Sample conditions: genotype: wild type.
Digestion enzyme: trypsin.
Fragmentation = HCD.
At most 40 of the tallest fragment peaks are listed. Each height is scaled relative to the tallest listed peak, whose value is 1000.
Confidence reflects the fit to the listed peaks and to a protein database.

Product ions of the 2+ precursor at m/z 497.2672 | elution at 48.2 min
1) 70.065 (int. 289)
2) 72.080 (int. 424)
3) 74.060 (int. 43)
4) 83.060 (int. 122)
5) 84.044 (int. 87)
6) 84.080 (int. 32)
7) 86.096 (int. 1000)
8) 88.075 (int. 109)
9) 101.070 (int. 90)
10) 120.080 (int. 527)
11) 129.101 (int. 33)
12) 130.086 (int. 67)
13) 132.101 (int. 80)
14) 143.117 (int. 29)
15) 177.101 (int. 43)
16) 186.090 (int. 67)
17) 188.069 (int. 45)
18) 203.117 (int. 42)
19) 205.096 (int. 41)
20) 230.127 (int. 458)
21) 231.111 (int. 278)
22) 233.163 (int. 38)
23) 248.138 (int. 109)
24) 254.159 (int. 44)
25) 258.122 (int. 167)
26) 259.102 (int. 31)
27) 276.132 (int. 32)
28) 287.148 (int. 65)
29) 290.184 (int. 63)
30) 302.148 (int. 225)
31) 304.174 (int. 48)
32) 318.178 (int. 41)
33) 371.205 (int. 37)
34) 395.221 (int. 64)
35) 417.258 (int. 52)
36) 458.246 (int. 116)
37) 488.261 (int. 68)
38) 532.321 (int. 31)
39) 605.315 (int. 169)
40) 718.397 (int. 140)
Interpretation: unidentified
Precursor neutral mass: 992.520 Da